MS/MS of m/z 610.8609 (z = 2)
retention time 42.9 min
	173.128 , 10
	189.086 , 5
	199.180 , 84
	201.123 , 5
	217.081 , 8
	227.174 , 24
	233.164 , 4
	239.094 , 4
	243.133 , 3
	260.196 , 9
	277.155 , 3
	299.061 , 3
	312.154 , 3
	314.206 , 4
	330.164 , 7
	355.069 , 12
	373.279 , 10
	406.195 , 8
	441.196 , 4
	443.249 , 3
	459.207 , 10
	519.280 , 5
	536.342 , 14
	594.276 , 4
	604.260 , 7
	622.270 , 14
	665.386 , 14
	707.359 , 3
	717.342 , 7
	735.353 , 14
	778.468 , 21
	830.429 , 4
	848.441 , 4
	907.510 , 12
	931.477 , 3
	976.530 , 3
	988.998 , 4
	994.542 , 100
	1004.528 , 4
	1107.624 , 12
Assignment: LLSEIEYLLK (prob. 0.99)
PTMs: none
Precursor mass error: +0.7 ppm
Matched intensity: 82%
Bonds covered: 8 of 9
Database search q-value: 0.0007
Peptide ends: one end was not made by the enzyme
What each peak is: 260.20 y2; 373.28 y3; 536.34 y4; 665.39 y5; 778.47 y6; 907.51 y7; 994.54 y8; 1107.62 y9; 227.17 b2; 314.21 b3; 443.25 b4; 848.44 b7; 976.53 y8-H2O; 830.43 b7-H2O; 199.18 a2; 173.13 internal-LS-CO; 189.09 internal-SE-CO; 201.12 internal-LS; 217.08 internal-SE; 243.13 internal-EI; 277.16 internal-YL; 312.15 internal-LSE-H2O; 330.16 internal-LSE; 406.20 internal-IEY; 459.21 internal-SEIE; 519.28 internal-IEYL

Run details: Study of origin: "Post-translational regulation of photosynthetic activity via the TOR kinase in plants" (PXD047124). The sample under study is from Nicotiana benthamiana. The sample: material: leaf; treatment: vehicle (DMSO). Digest: trypsin. Mass spectrometer: Q Exactive. Fragmentation method: HCD.